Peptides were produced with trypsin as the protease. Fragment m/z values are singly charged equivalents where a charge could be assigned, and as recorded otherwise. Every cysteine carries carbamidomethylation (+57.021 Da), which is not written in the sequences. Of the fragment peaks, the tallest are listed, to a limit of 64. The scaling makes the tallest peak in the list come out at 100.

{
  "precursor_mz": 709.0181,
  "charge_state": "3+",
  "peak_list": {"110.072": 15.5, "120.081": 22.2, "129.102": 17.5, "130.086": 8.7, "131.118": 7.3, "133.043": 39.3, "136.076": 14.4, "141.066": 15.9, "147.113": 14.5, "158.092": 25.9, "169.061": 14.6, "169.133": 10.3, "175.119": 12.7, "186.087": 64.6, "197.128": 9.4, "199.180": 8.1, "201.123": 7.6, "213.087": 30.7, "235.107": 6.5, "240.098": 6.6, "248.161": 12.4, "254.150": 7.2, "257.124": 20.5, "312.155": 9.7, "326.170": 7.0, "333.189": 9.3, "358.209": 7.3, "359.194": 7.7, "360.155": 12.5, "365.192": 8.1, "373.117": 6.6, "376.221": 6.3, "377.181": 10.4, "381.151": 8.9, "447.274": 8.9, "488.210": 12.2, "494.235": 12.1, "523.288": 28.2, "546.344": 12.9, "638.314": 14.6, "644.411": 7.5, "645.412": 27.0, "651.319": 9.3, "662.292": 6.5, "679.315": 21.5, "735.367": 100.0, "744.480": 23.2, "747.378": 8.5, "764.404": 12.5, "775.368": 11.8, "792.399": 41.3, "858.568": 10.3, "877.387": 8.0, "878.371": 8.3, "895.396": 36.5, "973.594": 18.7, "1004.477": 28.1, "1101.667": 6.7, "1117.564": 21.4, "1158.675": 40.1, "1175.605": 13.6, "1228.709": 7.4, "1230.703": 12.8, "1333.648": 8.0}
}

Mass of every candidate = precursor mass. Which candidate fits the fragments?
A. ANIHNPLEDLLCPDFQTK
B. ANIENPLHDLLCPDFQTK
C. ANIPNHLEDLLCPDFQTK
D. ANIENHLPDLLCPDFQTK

Answer: D
In terms of matched b and y ions, the counts are 10 for A, 11 for B, 10 for C and 13 for D.

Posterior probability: 99%
Fragment assignments:
  735.367 y6
  186.087 b2
  792.399 b7
  133.043 imm(C(cam))
  895.396 y7
  213.087 int. PD
  523.288 y4
  1004.477 b9
  158.092 a2
  120.081 imm(F)
  679.315 b6
  1117.564 b10
  129.102 y1-H2O
  110.072 imm(H)
  638.314 y5
  169.061 b2-NH3
  147.113 y1
  764.404 a7
  360.155 int. PDF
  248.161 y2
  488.210 int. PDFQ
  494.235 b9-NH3++
  775.368 b7-NH3
  377.181 int. FQT
  651.319 a6
  381.151 int. ENH
  130.086 y1-NH3
  878.371 y7-NH3
  365.192 int. NHL
  877.387 y7-H2O
  1333.648 y11
  359.194 y3-NH3
  358.209 y3-H2O
  326.170 int. LPD
  373.117 int. CPD
  662.292 b6-NH3
  376.221 y3